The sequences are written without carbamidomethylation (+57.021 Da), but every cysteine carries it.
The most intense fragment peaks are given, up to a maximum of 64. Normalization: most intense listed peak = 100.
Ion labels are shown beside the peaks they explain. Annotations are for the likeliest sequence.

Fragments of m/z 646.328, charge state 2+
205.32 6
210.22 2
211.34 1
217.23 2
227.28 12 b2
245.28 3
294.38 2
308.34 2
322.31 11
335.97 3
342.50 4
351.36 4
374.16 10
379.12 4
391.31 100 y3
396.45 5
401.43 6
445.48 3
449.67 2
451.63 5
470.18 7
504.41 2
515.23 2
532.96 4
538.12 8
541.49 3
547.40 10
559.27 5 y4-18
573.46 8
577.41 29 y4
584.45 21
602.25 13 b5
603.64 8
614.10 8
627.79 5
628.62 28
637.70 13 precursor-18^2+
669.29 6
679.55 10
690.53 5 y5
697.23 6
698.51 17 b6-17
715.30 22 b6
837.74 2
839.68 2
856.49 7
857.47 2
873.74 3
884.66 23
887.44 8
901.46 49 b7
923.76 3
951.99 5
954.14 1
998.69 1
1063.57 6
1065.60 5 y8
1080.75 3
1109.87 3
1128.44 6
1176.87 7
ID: [+26.0157]-EANNFLWPFK, probable
Explained intensity: 48%

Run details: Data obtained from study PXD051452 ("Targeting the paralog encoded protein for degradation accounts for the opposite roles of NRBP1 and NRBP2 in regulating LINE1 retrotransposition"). The sample was taken from Homo sapiens. Experimental condition: strain: MCF-7; material: cells; extract: immunoprecipitate, in-gel trypsin digest. The protease here was trypsin. Fragment masses are of low resolution, good to about 0.5 m/z.